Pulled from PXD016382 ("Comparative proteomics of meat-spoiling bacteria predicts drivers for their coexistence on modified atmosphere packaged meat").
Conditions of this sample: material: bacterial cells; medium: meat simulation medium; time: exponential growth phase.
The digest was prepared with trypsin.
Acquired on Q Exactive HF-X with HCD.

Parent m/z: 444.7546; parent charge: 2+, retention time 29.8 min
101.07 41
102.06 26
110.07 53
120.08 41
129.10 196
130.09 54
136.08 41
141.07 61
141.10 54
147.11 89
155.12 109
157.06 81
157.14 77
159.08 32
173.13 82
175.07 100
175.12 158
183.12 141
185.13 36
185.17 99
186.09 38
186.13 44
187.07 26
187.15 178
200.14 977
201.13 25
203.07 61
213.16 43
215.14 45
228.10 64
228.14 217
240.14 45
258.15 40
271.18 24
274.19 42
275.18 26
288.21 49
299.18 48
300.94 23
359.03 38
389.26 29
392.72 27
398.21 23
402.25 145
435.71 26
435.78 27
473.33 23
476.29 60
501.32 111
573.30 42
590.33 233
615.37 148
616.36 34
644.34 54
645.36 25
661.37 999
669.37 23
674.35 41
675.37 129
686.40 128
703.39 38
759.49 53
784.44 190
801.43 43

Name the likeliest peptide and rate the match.
NIANSTIR [very strong]

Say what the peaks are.
y1	175.12
y2	288.21
y3	389.26
y4	476.29
y5	590.33
y6	661.37
b2	228.14
b3	299.18
y6-NH3	644.34
a2	200.14
a3	271.18
internal-IA-CO	157.14
internal-IA	185.13
internal-AN	186.09
internal-TI-CO	187.15
internal-TI	215.14

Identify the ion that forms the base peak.
The signal at m/z 661.37 corresponds to y6, namely the last 6 residues (ANSTIR), charge 1+.

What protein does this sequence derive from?
Phosphate-specific transport system accessory protein PhoU (phoU, A0AB35FY12, Leuconostoc gelidum), residues 99 to 106 (other genes whose proteins hold it: 1).